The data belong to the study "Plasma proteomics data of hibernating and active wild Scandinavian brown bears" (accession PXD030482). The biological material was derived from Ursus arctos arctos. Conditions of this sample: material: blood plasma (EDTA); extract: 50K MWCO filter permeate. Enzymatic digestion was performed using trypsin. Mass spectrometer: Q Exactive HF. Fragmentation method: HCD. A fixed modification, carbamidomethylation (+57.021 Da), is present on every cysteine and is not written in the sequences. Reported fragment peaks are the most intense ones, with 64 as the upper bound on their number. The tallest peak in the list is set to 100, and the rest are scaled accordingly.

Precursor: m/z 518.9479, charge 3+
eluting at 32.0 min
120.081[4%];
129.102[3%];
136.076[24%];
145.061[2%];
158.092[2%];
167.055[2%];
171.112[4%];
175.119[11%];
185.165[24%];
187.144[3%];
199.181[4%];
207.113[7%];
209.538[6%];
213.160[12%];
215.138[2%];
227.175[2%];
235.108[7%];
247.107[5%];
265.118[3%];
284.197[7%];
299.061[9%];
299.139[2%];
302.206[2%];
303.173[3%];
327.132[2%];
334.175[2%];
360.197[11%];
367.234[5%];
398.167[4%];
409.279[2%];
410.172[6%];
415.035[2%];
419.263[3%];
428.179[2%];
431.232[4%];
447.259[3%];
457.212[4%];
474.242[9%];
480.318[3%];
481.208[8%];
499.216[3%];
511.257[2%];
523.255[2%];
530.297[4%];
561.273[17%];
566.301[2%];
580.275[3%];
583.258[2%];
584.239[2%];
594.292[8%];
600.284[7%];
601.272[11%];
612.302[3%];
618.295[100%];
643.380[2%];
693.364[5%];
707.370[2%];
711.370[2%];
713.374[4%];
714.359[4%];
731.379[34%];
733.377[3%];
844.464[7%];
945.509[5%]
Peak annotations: 136.08 is Imm-Y, 145.06 is GS internal, 158.09 is y1-NH3, 171.11 is VA internal, 175.12 is y1, 185.17 is a2, 187.14 is TL-CO internal, 199.18 is LI-CO internal, 207.11 is AY-CO internal, 213.16 is b2, 215.14 is TL internal, 227.18 is LI internal, 235.11 is AY internal, 247.11 is YT-H2O internal, 265.12 is YT internal, 284.20 is b3, 299.14 is YY-CO internal, 303.17 is y2, 327.13 is YY internal, 334.18 is VAY internal, 360.20 is y3, 398.17 is AYY internal, 410.17 is YYT-H2O internal, 419.26 is a4, 428.18 is YYT internal, 447.26 is b4, 457.21 is y4-NH3, 474.24 is y4, 499.22 is AYYT internal, 561.27 is y5, 600.28 is y6-H2O, 601.27 is y6-NH3, 618.30 is y6, 693.36 is b6-H2O, 711.37 is b6, 713.37 is y7-H2O, 714.36 is y7-NH3, 731.38 is y7, 844.46 is y8, 945.51 is y9
Hits:
* LVAYYTLIGSNGQR (prob. 0.99)
PTMs: none | Share of listed intensity explained: 81% | Cleavages seen: 12 of 13 | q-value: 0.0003 | Order taken from the database: L1-V2